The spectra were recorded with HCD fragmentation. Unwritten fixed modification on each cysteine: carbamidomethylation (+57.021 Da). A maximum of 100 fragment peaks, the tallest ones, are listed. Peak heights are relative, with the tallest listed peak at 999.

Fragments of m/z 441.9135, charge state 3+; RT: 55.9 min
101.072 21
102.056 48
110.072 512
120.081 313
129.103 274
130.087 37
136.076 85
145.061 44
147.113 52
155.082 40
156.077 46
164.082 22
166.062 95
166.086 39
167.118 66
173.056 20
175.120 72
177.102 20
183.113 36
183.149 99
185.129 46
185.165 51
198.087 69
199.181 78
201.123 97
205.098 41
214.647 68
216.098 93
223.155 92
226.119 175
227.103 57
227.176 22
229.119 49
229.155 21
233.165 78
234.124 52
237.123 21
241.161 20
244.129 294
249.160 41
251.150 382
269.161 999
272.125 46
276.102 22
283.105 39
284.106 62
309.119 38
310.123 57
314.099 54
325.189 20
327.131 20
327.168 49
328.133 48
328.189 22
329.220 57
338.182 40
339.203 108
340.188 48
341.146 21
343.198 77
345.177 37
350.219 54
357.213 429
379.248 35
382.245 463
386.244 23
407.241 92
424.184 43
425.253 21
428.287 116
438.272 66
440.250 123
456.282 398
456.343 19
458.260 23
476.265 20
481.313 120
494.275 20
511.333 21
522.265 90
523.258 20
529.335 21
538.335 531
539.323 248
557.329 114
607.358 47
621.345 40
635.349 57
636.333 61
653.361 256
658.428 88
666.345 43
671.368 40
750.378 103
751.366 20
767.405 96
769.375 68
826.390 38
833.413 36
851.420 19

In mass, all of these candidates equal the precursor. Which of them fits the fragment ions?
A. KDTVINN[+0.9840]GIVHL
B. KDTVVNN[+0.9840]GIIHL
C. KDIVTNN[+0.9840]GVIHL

(C)
Matched b and y ion counts: 10 for A, 4 for B and 12 for C.

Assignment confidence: near certain
Annotation: [(269.16, "y2+"), (382.25, "y3+"), (481.31, "y4+"), (241.16, "y4++"), (538.34, "y5+"), (653.36, "y6+"), (767.41, "y7+"), (244.13, "b2+"), (357.21, "b3+"), (456.28, "b4+"), (557.33, "b5+"), (671.37, "b6+"), (251.15, "y2-H2O+"), (636.33, "y6-NH3+"), (750.38, "y7-NH3+"), (851.42, "y8-NH3+"), (226.12, "b2-H2O+"), (227.10, "b2-NH3+"), (339.20, "b3-H2O+"), (340.19, "b3-NH3+"), (438.27, "b4-H2O+"), (539.32, "b5-H2O+"), (769.38, "b7-NH3+"), (826.39, "b8-NH3+"), (329.22, "a3+"), (428.29, "a4+"), (529.34, "a5+"), (145.06, "internal N[+0.9840]G-CO"), (173.06, "internal N[+0.9840]G"), (183.11, "internal VT-H2O"), (198.09, "internal TN-H2O"), (201.12, "internal VT"), (216.10, "internal TN"), (229.12, "internal DI"), (272.13, "internal N[+0.9840]GV"), (328.19, "internal DIV"), (350.22, "internal VIH"), (407.24, "internal GVIH"), (110.07, "Imm-H")]